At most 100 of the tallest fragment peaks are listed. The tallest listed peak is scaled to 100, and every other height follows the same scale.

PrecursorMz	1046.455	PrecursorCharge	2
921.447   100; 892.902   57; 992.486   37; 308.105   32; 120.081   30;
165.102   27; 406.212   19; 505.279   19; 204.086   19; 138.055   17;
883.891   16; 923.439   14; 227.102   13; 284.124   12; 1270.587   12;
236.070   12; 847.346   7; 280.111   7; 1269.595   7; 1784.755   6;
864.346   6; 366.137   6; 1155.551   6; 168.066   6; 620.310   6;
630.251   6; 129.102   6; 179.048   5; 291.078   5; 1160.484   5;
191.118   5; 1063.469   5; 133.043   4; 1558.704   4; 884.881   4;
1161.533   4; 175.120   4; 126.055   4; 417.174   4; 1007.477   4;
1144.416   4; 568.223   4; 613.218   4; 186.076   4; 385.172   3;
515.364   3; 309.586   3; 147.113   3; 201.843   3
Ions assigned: y1 +K 147.113, y3 +C[+57.0215]V 406.212, y4 +V 505.279, y5 +D 620.310, y8 +PGF 921.447, y9 +A 992.486, y10 +Y 1155.551, y11 +N 1269.595, y14 +GTM 1558.704, y16 2+ +PE 892.902, b2 +FC[+57.0215] 308.105, y1-H2O 129.102, y16-H2O 2+ 883.891, a2 280.111, int PE 227.102, int PEG 284.124, int PEGT 385.172, int PGFD 417.174, int PEGTMN 630.251, imm(F) 120.081, imm(C(cam)) 133.043
Sequences that fit:
* FC[+57.0215]PEGTMNYAPGFDVC[+57.0215]VK (99%)
Formula: C92H134N22O28S3 | Monoisotopic mass: 2090.8900 Da | Share of listed intensity explained: 66% | Protein match: Mucin-2 (MUC2, Q02817) | Species: Homo sapiens | Residues the ladder does not order: F1-C2, P3-E4, G5-M7, P11-F13, C16-V17

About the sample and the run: Taxonomy: Homo sapiens. Sample conditions: material: colorectal tissue, microdissected cells (FFPE); clinical group: normal mucosa. Ion dissociation was performed by HCD.